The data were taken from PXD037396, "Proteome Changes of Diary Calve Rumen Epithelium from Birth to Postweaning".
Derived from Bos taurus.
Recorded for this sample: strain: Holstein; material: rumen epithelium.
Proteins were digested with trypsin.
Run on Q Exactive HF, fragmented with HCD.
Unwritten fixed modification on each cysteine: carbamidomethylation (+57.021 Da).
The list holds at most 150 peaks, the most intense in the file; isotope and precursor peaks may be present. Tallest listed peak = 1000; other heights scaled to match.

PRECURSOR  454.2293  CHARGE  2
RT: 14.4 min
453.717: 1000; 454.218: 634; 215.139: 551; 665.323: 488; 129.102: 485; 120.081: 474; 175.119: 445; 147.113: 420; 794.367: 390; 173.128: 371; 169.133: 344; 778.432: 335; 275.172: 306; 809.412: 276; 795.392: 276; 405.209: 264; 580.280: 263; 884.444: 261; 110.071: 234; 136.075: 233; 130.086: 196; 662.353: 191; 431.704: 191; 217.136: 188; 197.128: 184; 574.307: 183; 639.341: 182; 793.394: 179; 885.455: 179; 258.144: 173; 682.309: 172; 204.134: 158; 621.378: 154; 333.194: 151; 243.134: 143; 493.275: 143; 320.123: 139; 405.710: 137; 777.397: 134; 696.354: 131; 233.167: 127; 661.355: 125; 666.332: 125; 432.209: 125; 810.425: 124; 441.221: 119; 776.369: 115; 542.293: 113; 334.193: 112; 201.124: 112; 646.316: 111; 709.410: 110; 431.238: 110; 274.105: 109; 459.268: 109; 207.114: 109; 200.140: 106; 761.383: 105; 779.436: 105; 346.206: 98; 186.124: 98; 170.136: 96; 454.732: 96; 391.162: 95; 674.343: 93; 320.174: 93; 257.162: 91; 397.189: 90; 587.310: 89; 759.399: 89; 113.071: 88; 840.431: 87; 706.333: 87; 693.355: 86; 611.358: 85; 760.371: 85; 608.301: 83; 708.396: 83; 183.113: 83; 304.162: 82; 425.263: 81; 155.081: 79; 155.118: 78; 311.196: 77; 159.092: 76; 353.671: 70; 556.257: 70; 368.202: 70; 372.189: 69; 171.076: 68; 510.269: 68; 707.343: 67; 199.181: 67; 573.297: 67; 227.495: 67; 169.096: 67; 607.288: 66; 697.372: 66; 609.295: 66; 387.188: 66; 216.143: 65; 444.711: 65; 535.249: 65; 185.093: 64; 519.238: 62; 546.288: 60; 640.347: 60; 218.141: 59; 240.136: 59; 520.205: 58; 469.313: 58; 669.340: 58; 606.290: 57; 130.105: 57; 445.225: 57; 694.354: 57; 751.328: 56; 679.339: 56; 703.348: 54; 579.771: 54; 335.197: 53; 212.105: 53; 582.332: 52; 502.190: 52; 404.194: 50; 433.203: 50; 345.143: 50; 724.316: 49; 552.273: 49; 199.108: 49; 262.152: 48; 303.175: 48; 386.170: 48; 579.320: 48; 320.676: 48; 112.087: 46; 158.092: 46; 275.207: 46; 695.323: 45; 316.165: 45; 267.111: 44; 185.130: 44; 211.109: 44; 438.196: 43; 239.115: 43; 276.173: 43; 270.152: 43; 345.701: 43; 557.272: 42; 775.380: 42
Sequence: LEGDFAQK
Posterior probability: 99%
Formula: C40H62N10O14
Bond coverage: 7 of 7
Protein: Deoxyribonuclease-2-alpha (DNASE2, P56541)
Protein's organism: Bos taurus
Assigned peaks: 215.139 = a2, 665.323 = y6, 129.102 = y1-H2O, 120.081 = imm F, 147.113 = y1, 794.367 = y7, 275.172 = y2, 130.086 = y1-NH3, 258.144 = y2-NH3, 243.134 = b2, 493.275 = y4, 320.123 = GDF internal, 666.332 = y6 M+1, 346.206 = y3, 391.162 = GDFA internal, 257.162 = y2-H2O, 608.301 = y5, 216.143 = a2 M+1, 130.105 = y1-H2O M+1, 445.225 = parent-H2O²⁺, 276.173 = y2 M+1